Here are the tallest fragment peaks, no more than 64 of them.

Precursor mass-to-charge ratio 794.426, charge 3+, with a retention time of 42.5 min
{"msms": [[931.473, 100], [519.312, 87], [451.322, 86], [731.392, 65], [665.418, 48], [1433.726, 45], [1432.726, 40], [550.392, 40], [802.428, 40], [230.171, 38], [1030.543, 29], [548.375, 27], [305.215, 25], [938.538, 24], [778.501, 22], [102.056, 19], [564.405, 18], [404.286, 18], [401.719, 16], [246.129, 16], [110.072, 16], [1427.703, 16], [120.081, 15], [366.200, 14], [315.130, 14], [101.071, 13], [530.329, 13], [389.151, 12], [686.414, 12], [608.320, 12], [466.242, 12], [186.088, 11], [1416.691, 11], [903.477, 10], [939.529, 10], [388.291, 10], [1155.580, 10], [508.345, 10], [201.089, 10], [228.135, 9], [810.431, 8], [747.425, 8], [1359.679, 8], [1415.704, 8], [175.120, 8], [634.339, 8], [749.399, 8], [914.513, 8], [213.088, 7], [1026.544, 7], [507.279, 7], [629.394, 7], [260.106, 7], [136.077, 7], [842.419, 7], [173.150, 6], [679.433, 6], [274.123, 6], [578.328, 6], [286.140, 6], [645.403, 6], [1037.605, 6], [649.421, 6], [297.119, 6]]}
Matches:
1. (+304.21)-VDPDAEVQGEVC(+57.02)LDVK(+304.21) 99%
Mods: a TMTpro tag on the N-terminus, carbamidomethylation on C12 and a TMTpro tag on K16
Formula: C90[13C]14H171N21[15N]4O35S
Monoisotopic mass: 2380.2441 Da
Explained intensity: 61%
Backbone bonds with an ion: 12 of 15
Source protein: RasGAP-activating-like protein 1 (Rasal1, Q9Z268)
Position in protein: 110-125
Organism: Mus musculus
Order not shown by the fragments: P3-D4, Q8-E10
Peak annotations:
ion	m/z
y1	451.322
y2	550.392
y3	665.418
y4	778.501
y5	938.538
y6	1037.605
b1	404.286
b2	519.312
b4	731.392
b5	802.428
b6	931.473
b7	1030.543
a6	903.477
internal-QG	186.088
internal-AE	201.089
internal-DP	213.088
internal-VQ	228.135
internal-C(+57.02)L-CO	246.129
internal-VC(+57.02)	260.106
internal-C(+57.02)L	274.123
internal-GEV	286.140
internal-QGE-H2O	297.119
internal-QGE	315.130
internal-EVC(+57.02)	389.151
imm. Q	101.071
imm. E	102.056
intact tag	305.215

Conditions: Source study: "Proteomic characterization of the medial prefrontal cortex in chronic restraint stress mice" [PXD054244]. Organism(s): Mus musculus. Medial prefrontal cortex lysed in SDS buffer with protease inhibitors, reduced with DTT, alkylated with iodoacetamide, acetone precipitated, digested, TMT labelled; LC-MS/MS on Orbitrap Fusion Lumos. Conditions of this sample: material: medial prefrontal cortex. Proteins were cut into peptides with trypsin. Instrument: Orbitrap Fusion Lumos.